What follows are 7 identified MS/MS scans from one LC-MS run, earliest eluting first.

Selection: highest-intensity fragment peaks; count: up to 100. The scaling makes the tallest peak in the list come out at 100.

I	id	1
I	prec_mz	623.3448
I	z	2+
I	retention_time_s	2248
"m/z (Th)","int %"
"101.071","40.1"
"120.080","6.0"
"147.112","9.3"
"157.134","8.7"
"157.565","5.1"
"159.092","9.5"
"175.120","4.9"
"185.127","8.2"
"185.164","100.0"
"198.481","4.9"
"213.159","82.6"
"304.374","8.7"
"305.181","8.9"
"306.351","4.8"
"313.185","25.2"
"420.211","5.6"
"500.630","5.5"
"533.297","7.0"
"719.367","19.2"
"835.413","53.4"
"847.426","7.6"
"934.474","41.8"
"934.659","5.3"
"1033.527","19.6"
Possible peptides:
* VLVSQWIDGTK (prob. 0.99)
Elemental formula: C57H92N14O17
Annotated peaks: 101.071 is imm(Q) | 147.112 is y1 | 159.092 is imm(W) | 185.164 is a2 | 213.159 is b2 | 305.181 is y3 | 420.211 is y4 | 533.297 is y5 | 719.367 is y6 | 847.426 is y7 | 934.474 is y8 | 1033.527 is y9

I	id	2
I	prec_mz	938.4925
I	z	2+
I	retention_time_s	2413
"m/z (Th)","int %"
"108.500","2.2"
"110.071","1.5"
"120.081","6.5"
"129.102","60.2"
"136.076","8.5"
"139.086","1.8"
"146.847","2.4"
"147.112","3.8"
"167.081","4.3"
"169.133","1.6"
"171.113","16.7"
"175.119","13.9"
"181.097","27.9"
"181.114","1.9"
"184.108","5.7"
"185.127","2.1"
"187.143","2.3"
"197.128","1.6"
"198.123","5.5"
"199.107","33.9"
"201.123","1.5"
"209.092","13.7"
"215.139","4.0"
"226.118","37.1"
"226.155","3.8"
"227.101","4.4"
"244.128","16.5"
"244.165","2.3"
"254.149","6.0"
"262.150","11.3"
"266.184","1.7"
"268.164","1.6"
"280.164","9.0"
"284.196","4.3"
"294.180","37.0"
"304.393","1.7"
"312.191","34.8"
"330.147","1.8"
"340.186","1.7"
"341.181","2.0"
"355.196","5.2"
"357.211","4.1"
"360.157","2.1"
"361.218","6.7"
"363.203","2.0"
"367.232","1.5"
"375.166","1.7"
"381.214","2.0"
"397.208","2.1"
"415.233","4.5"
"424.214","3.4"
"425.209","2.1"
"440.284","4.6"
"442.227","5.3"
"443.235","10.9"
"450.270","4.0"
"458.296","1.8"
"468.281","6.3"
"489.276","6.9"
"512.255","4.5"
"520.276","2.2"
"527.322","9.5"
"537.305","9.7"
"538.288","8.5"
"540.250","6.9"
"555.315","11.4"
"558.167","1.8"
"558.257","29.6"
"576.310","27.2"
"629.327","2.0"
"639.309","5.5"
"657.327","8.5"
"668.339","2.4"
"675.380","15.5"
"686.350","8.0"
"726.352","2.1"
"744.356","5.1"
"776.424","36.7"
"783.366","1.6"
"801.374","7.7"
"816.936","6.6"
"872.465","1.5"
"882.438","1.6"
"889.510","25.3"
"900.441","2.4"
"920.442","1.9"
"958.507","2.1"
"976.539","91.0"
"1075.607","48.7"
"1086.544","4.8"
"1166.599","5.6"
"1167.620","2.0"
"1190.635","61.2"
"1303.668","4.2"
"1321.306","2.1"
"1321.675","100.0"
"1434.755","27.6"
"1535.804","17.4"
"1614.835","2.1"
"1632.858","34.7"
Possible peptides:
* DKPTIMDVSLTVSQVSR (prob. 0.99)
Elemental formula: C79H138N22O28S
Annotated peaks: 171.113 is int PT-CO | 175.119 is y1 | 181.097 is int PT-H2O | 187.143 is int TI-CO | 197.128 is int TI-H2O | 199.107 is int PT | 201.123 is int SL | 215.139 is int TI | 226.118 is b2-H2O | 226.155 is int KP | 227.101 is b2-NH3 | 244.128 is b2 | 262.150 is y2 | 294.180 is int PTI-H2O | 312.191 is int PTI | 341.181 is b3 | 360.157 is int IMD | 361.218 is y3 | 424.214 is b4-H2O | 440.284 is int KPTI | 442.227 is b4 | 489.276 is y4 | 537.305 is b5-H2O | 538.288 is b5-NH3 | 555.315 is b5 | 558.257 is int PTIMD | 576.310 is y5 | 657.327 is int PTIMDV | 668.339 is b6-H2O | 675.380 is y6 | 686.350 is b6 | 776.424 is y7 | 783.366 is b7-H2O | 801.374 is b7 | 816.936 is y15^2 | 872.465 is y16-NH3^2 | 882.438 is b8-H2O | 889.510 is y8 | 900.441 is b8 | 976.539 is y9 | 1075.607 is y10 | 1190.635 is y11 | 1303.668 is y12-H2O | 1321.675 is y12 | 1434.755 is y13 | 1535.804 is y14 | 1614.835 is b15 | 1632.858 is y15

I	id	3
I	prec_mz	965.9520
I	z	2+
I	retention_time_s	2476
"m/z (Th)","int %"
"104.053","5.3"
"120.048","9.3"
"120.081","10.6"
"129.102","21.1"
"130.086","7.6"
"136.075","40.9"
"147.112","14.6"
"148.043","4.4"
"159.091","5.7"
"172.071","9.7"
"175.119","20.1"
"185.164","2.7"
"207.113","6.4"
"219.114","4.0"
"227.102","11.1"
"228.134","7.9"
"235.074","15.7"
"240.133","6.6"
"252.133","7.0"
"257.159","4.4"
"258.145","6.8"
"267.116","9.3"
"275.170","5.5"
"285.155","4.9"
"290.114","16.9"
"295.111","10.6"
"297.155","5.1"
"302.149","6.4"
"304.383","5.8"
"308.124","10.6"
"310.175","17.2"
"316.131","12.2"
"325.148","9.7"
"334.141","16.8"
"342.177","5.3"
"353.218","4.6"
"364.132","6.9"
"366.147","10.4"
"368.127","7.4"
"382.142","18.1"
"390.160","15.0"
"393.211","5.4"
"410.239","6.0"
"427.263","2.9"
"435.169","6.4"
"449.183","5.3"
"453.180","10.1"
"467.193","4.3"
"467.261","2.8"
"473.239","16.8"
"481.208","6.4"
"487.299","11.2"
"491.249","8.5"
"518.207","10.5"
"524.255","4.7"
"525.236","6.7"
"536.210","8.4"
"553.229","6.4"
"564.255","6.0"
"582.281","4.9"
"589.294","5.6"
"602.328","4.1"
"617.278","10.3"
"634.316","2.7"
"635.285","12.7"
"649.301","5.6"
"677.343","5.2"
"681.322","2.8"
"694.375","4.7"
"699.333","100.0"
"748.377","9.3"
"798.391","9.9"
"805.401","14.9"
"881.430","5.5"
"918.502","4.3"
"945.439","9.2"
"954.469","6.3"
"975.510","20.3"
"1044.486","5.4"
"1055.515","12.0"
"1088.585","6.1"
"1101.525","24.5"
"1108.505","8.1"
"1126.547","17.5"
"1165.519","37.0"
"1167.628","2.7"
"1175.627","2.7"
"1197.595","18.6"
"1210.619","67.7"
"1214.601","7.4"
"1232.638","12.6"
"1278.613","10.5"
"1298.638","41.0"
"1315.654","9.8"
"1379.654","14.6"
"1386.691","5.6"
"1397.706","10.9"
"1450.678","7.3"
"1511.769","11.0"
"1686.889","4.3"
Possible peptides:
* VSM[+15.9949]FATIGYM[+15.9949]VPEYYK (prob. 0.99)
Elemental formula: C90H131N17O26S2
Annotated peaks: 104.053 is imm(M) | 120.081 is imm(F) | 129.102 is y1-H2O | 130.086 is y1-NH3 | 136.075 is imm(Y) | 147.112 is y1 | 310.175 is y2 | 316.131 is b3-H2O | 334.141 is b3 | 364.132 is int SM[+15.9949]F-H2O | 366.147 is int M[+15.9949]FA | 368.127 is int GYM[+15.9949] | 382.142 is int SM[+15.9949]F | 453.180 is int SM[+15.9949]FA | 467.193 is int M[+15.9949]FAT | 473.239 is y3 | 481.208 is b4 | 553.229 is int PEYY | 589.294 is b6-CH4SO | 635.285 is b6-H2O | 681.322 is y5-H2O | 699.333 is y5 | 748.377 is b7-H2O | 798.391 is y6 | 805.401 is b8-H2O | 945.439 is y7 | 1101.525 is y9-CH4SO | 1108.505 is y8 | 1165.519 is y9 | 1214.601 is y10-CH4SO | 1278.613 is y10 | 1315.654 is y11-CH4SO | 1379.654 is y11 | 1386.691 is y12-CH4SO | 1450.678 is y12

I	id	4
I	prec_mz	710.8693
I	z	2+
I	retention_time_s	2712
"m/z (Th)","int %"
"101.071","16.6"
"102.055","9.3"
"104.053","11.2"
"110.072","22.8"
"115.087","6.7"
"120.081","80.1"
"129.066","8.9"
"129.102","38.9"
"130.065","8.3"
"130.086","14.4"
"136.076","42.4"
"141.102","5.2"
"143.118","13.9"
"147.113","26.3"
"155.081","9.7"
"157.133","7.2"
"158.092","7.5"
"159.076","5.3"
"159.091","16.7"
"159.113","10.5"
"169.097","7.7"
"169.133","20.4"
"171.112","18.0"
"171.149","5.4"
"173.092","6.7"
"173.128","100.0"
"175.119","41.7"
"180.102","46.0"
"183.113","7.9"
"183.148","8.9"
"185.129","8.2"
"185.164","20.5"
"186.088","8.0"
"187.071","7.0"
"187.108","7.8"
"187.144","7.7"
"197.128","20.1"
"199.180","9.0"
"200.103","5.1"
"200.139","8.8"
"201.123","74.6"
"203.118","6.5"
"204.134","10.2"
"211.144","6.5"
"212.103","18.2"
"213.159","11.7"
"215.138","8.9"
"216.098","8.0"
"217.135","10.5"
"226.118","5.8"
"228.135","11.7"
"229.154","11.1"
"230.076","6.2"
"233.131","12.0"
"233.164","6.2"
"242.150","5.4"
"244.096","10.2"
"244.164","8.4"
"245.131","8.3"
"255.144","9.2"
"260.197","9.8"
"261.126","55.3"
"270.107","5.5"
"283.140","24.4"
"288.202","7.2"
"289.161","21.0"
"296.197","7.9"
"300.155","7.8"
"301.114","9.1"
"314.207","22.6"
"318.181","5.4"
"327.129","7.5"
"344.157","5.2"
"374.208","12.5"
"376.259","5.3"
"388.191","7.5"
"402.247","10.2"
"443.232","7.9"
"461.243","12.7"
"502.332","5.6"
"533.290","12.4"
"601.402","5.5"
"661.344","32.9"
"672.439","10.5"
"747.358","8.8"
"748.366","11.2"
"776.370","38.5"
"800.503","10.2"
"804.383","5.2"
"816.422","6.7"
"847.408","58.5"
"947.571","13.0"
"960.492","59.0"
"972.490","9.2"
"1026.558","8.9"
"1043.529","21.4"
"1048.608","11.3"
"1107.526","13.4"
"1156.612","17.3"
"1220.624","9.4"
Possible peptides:
* TVLM[+15.9949]LADQMINR (prob. 0.99)
Elemental formula: C59H105N17O19S2
Annotated peaks: 101.071 is imm(Q) | 104.053 is imm(M) | 158.092 is y1-NH3 | 173.128 is a2 | 175.119 is y1 | 183.113 is b2-H2O | 201.123 is b2 | 289.161 is y2 | 296.197 is b3-H2O | 300.155 is int LAD | 314.207 is b3 | 374.208 is int LM[+15.9949]L | 402.247 is y3 | 443.232 is b4-H2O | 461.243 is b4 | 533.290 is y4 | 661.344 is y5 | 776.370 is y6 | 847.408 is y7 | 960.492 is y8 | 1043.529 is y9-CH4SO | 1107.526 is y9 | 1156.612 is y10-CH4SO

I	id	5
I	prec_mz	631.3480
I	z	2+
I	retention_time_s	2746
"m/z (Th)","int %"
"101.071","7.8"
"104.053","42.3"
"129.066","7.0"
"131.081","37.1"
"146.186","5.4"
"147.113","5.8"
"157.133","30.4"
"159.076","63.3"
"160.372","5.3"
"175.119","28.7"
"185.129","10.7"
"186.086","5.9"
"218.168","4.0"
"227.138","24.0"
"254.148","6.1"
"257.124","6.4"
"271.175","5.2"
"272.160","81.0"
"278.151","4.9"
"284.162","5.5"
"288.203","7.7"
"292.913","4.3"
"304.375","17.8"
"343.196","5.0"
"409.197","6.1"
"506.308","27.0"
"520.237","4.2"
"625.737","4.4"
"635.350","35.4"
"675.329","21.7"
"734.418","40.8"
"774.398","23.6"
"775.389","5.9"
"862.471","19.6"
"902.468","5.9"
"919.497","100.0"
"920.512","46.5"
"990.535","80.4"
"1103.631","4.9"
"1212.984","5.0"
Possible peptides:
* SALAGQVEAFLR (prob. 0.99)
Elemental formula: C56H92N16O17
Annotated peaks: 101.071 is imm(Q) | 129.066 is int AG | 131.081 is a2 | 157.133 is int AL-CO | 159.076 is b2 | 175.119 is y1 | 185.129 is int AL | 186.086 is int GQ | 254.148 is b3-H2O | 257.124 is int AGQ | 271.175 is y2-NH3 | 272.160 is b3 | 288.203 is y2 | 343.196 is b4 | 506.308 is y4 | 635.350 is y5 | 734.418 is y6 | 862.471 is y7 | 902.468 is y8-NH3 | 919.497 is y8 | 990.535 is y9

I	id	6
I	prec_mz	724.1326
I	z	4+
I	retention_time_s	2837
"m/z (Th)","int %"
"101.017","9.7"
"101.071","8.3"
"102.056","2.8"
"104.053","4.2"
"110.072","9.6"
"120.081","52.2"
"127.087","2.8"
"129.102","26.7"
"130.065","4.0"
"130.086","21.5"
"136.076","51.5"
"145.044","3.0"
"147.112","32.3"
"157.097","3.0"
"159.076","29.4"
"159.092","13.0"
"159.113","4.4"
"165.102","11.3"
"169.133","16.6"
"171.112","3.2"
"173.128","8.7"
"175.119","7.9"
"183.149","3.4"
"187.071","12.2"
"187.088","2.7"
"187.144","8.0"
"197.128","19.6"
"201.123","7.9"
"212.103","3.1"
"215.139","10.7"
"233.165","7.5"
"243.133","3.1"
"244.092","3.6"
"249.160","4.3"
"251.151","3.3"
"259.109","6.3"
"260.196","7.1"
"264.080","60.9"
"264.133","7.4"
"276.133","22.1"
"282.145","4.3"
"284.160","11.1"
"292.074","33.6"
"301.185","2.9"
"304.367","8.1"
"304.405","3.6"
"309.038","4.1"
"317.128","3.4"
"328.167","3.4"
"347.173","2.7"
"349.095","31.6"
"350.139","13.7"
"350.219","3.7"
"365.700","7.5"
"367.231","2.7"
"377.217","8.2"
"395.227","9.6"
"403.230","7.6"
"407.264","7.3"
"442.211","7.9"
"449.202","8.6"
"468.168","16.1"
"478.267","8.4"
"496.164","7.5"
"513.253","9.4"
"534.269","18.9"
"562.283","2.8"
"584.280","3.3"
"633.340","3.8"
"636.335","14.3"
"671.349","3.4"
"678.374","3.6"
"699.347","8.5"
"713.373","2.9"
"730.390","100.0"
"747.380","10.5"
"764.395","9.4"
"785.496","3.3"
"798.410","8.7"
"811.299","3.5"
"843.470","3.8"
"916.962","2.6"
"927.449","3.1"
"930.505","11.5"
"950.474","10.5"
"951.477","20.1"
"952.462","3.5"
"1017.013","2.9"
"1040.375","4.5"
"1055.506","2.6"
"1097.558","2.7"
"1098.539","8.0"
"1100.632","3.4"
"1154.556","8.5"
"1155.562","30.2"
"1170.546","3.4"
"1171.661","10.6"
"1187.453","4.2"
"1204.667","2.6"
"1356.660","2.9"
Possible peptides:
* DAYVLHVEQDGKPPSITLSLPVMNAAK (prob. 0.99)
Elemental formula: C129H209N33O40S
Annotated peaks: 101.071 is imm(Q) | 102.056 is imm(E) | 104.053 is imm(M) | 110.072 is imm(H) | 129.102 is y1-H2O | 130.086 is y1-NH3 | 136.076 is imm(Y) | 147.112 is y1 | 159.076 is a2 | 187.071 is b2 | 201.123 is y2-NH3 | 264.133 is int PPS-H2O | 282.145 is int PPS | 317.128 is int MNA | 328.167 is int PVM | 350.139 is b3 | 350.219 is int VLH | 365.700 is y7^2 | 395.227 is int PPSI | 403.230 is y4 | 442.211 is int PVMN | 449.202 is b4 | 534.269 is y5 | 562.283 is b5 | 584.280 is int PVMNAA | 633.340 is y6 | 671.349 is a6 | 699.347 is b6 | 713.373 is y7-NH3 | 730.390 is y7 | 798.410 is b7 | 843.470 is y8 | 916.962 is b17-H2O^2 | 927.449 is b8 | 930.505 is y9 | 1017.013 is b19-H2O^2 | 1055.506 is b9 | 1170.546 is b10

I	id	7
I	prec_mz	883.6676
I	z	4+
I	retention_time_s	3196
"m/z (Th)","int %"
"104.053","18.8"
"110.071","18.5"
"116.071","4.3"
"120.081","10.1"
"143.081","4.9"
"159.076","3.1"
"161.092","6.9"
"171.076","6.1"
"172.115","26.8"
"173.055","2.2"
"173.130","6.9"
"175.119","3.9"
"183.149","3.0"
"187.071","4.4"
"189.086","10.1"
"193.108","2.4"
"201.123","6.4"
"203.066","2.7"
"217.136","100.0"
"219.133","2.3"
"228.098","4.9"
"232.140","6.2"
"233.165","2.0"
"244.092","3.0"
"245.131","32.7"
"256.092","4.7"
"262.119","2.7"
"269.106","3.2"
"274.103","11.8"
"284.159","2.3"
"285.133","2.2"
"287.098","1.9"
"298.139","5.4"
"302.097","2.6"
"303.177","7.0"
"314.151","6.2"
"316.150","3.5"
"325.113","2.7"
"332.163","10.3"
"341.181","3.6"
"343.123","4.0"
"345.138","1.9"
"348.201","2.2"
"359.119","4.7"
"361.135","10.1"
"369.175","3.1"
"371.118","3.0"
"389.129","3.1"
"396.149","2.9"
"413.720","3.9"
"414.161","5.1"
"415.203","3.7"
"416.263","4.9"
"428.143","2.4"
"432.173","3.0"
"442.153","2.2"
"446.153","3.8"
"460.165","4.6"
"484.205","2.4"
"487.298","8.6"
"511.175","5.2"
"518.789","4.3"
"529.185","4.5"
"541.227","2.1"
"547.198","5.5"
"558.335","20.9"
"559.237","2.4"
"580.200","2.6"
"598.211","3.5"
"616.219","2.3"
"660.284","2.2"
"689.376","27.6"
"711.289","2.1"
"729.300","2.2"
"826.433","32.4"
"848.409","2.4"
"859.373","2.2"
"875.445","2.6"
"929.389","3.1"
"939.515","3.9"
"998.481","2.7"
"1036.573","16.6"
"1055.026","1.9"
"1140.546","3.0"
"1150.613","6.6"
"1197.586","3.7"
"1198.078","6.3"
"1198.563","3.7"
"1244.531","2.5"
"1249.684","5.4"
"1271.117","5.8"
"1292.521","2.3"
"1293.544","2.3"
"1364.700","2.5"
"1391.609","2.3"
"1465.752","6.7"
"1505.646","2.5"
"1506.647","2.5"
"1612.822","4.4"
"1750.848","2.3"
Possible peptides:
* MLSTGDADSIFNGDLNMHFTDVNPLHMAALAGR (prob. 0.99)
Elemental formula: C151H235N43O49S3
Annotated peaks: 104.053 is imm(M) | 110.071 is imm(H) | 120.081 is imm(F) | 143.081 is int AA | 159.076 is int TG | 161.092 is int ST-CO | 171.076 is int ST-H2O | 173.055 is int GD | 173.130 is int LS-CO | 175.119 is y1 | 187.071 is int DA | 189.086 is int ST | 201.123 is int LS | 203.066 is int DS | 217.136 is a2 | 232.140 is y2 | 244.092 is int GDA | 245.131 is b2 | 256.092 is int TGD-H2O | 262.119 is int FN | 269.106 is int MH | 274.103 is int TGD | 285.133 is int HF | 287.098 is int NGD | 298.139 is int DSI-H2O | 302.097 is int DAD | 303.177 is y3 | 314.151 is b3-H2O | 316.150 is int DSI | 332.163 is b3 | 345.138 is int TGDA | 348.201 is int PLH | 359.119 is int GDAD | 361.135 is int STGD | 389.129 is int DADS | 413.720 is y8^2 | 415.203 is b4-H2O | 416.263 is y4 | 487.298 is y5 | 518.789 is y10^2 | 558.335 is y6 | 689.376 is y7 | 826.433 is y8 | 875.445 is y16^2 | 939.515 is y9 | 1036.573 is y10 | 1140.546 is y21^2 | 1150.613 is y11 | 1197.586 is y22^2 | 1198.078 is y22^2 M+1 | 1249.684 is y12 | 1271.117 is y23^2 | 1364.700 is y13 | 1465.752 is y14 | 1612.822 is y15

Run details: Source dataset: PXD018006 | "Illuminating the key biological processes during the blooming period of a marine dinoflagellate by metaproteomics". The sample was taken from Prorocentrum donghaiense. Conditions of this sample: material: cells (field phytoplankton); setting: coastal sea, dinoflagellate bloom area; extract: tryptic peptides, high-pH reversed-phase fraction. The protease here was trypsin. Instrument: Q Exactive HF, HCD.